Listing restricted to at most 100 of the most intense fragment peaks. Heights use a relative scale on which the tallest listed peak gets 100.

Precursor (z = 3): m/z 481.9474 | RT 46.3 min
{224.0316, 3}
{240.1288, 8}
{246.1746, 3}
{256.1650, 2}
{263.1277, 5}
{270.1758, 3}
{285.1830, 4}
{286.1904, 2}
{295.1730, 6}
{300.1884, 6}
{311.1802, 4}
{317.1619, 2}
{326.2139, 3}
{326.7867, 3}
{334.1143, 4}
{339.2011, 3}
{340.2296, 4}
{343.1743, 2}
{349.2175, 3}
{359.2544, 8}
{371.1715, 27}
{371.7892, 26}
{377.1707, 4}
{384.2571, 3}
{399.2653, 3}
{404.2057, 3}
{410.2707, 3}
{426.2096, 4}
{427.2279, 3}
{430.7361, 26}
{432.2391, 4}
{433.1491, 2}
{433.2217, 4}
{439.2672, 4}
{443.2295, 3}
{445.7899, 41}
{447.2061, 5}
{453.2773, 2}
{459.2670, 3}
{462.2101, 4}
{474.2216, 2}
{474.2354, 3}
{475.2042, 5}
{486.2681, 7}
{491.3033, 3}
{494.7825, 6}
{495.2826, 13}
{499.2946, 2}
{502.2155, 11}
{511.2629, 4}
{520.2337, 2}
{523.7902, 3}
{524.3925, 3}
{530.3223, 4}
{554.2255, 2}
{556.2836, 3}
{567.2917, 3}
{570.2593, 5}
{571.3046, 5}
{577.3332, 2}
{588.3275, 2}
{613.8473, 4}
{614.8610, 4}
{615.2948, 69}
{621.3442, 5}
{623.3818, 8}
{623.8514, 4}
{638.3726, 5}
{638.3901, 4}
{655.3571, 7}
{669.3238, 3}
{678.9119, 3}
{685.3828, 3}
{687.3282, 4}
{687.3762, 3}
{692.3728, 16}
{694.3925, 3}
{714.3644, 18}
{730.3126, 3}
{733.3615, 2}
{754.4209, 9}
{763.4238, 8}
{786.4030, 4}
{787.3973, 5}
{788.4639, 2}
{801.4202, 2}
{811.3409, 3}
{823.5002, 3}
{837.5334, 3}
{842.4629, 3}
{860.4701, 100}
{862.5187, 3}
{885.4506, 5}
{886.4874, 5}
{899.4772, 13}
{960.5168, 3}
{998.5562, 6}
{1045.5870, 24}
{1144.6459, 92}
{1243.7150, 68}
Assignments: 860.4701 (y8); 1144.6459 (y11); 615.2948 (PAAMML internal); 1243.7150 (y12); 371.1715 (PAAM internal); 430.7361 (y8^2+); 1045.5870 (y10); 692.3728 (y6); 502.2155 (PAAMM internal); 763.4238 (y7); 486.2681 (y9-NH3^2+); 300.1884 (b3); 494.7825 (y9^2+); 447.2061 (AMML internal); 621.3442 (y5); 613.8473 (y12-NH3^2+); 311.1802 (y5^2+); 678.9119 (y13^2+); 384.2571 (VVGK internal); 399.2653 (b4); 823.5002 (b9); 256.1650 (VVG internal)
Peptide call: SLVVGKPAAMMLVK (prob. 0.99)
Calculated mass: 1442.8353 Da; Intensity explained: 56%; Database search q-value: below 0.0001; Neutral mass: 1442.820 Da

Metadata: The enzyme used for digestion was trypsin.